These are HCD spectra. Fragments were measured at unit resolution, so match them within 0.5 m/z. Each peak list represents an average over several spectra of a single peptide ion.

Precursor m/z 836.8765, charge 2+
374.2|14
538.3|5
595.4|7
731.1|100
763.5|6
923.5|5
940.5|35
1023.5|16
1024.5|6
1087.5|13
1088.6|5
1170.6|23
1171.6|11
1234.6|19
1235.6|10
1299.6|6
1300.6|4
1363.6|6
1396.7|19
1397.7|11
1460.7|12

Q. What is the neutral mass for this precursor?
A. 1671.738 Da, from (m/z − 1.00728) × 2.

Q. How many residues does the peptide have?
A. 14 residues long.

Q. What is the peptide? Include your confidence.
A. VIPEFM(ox)C(cam)QGGDFTR, 99%

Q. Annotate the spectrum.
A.
- 538.3: y4
- 595.4: y5
- 940.5: y8
- 1087.5: y9
- 1234.6: y10
- 1363.6: y11
- 1460.7: y12
- 731.1: y12^2+
- 1397.7: b12
- 763.5: y7-17
- 923.5: y8-17
- 1088.6: y9 isotope
- 1235.6: y10 isotope

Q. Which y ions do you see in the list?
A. y4, y5, y8, y9, y10, y11 and y12.

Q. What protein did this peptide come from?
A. Peptidyl-prolyl cis-trans isomerase (CYP, P21569), residues 63 to 76.

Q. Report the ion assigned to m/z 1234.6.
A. The signal at m/z 1234.6 is annotated y10: the last 10 residues (FMCQGGDFTR), charge 1+.